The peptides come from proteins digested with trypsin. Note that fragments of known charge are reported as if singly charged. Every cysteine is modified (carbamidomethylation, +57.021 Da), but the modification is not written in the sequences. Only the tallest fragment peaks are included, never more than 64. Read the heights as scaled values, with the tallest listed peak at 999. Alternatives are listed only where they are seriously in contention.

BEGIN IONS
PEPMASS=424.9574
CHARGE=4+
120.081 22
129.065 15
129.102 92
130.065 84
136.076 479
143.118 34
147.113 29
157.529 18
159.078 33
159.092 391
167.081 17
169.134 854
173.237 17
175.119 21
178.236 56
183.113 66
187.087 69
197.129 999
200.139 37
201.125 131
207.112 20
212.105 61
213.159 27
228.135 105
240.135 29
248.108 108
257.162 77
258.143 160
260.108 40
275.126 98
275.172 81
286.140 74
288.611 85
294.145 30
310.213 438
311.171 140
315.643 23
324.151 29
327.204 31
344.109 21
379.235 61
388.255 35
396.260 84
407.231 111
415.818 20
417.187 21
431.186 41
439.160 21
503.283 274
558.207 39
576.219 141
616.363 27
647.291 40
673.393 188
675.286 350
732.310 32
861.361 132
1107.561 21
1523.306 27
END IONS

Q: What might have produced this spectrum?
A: HHN[+0.9840]GEVWYGIDIQK
Confidence: good
Other candidates: nothing close

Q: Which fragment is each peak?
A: 136.076 [imm Y], 159.092 [imm W], 675.286 [b6], 503.283 [y4], 673.393 [y6], 258.143 [y2-NH3], 576.219 [b5], 861.361 [b7], 275.126 [b2], 129.102 [y1-H2O], 288.611 [b5 2+], 275.172 [y2], 257.162 [y2-H2O], 286.140 [internal GEV], 431.186 [b7 2+], 647.291 [a6], 558.207 [b5-H2O], 388.255 [y3], 147.113 [y1], 616.363 [y5], 439.160 [internal HN[+0.9840]GE]